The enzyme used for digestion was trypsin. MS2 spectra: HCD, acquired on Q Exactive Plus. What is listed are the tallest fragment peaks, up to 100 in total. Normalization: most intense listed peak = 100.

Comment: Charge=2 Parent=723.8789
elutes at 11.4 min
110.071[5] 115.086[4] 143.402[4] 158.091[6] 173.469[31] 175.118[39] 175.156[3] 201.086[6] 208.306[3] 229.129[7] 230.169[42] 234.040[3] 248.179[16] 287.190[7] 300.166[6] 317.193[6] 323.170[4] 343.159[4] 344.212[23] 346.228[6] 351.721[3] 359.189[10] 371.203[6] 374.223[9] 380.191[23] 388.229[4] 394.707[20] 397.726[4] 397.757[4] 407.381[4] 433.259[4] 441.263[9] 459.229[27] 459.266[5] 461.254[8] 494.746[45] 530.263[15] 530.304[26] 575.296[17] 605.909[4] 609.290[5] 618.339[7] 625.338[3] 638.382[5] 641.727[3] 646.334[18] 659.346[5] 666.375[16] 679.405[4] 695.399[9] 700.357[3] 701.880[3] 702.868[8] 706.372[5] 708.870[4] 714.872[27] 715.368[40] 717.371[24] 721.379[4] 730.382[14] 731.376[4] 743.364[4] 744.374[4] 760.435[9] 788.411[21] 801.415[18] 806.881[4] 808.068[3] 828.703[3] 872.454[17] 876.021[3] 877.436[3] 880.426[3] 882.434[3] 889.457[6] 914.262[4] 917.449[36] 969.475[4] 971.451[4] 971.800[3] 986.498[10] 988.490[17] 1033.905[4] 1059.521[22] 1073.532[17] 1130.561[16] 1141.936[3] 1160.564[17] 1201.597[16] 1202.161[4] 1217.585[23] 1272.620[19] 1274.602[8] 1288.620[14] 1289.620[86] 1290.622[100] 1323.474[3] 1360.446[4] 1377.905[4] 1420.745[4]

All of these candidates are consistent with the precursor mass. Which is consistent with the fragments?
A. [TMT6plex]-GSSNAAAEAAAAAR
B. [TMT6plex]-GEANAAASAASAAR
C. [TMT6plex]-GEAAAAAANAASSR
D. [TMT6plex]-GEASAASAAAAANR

Option A, [TMT6plex]-GSSNAAAEAAAAAR. Matched b and y ions stand at 24 for A, 7 for B, 5 for C and 5 for D.

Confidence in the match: 99%
Explained peaks: 158.091: y1-NH3; 175.118: y1; 201.086: AE internal; 229.129: y2-NH3; 230.169: tag ion; 287.190: b1; 300.166: y3-NH3; 317.193: y3; 343.159: AAAE internal; 346.228: a2; 371.203: y4-NH3; 374.223: b2; 388.229: y4; 433.259: a3; 459.266: y5; 461.254: b3; 530.304: y6; 575.296: b4; 618.339: a5; 646.334: b5; 659.346: y7; 714.872: p-H2O^2; 715.368: p-NH3^2; 717.371: b6; 730.382: y8; 788.411: b7; 801.415: y9; 872.454: y10; 889.457: a8; 917.449: b8; 969.475: y11-NH3; 971.451: b9-NH3; 986.498: y11; 988.490: b9; 1059.521: b10; 1073.532: y12; 1130.561: b11; 1160.564: y13; 1201.597: b12